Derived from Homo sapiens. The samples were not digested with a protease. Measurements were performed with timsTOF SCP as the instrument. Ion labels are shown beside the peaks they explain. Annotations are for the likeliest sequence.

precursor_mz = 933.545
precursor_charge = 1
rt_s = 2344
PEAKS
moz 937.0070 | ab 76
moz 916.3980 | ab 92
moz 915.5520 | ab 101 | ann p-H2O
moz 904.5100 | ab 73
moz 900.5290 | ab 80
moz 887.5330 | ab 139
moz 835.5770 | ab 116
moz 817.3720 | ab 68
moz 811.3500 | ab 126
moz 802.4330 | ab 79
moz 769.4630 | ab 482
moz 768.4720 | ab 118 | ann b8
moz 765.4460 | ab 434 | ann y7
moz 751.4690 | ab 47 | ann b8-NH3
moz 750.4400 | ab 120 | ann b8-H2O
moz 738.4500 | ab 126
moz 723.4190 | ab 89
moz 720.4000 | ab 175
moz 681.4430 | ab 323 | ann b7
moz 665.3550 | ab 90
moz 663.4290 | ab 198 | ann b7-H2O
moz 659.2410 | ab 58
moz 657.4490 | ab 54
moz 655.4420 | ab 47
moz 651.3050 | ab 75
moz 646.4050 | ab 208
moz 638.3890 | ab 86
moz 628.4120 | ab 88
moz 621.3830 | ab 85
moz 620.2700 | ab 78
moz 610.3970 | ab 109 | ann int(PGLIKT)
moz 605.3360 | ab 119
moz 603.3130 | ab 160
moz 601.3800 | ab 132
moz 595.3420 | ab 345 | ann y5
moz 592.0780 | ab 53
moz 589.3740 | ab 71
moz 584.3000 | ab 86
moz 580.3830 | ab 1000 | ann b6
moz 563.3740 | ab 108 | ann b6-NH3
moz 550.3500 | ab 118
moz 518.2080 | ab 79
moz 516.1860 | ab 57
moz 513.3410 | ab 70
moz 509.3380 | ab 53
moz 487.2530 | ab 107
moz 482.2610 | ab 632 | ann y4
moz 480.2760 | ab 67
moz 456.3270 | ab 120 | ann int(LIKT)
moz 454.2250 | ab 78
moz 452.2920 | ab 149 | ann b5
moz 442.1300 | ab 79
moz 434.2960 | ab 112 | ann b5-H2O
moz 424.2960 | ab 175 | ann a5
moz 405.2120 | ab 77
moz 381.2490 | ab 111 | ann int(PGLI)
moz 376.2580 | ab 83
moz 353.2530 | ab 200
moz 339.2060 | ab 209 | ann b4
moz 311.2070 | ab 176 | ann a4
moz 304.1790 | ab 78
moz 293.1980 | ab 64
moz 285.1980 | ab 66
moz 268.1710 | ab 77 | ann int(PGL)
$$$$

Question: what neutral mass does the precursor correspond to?
The m/z less the proton mass (1.00728), all multiplied by 1, is 932.538 Da.

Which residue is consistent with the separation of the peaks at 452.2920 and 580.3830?
The interval measures 128.0910 and matches lysine (K), residue mass 128.0950.

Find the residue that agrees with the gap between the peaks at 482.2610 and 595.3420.
The spacing of 113.0810 matches leucine or isoleucine (L/I), whose residue mass is 113.0841.

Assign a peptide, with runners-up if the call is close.
APGLIKTSF
Estimated confidence: high, 99%

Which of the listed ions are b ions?
b4, b5, b6, b7 and b8.

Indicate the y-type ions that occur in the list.
y4, y5 and y7.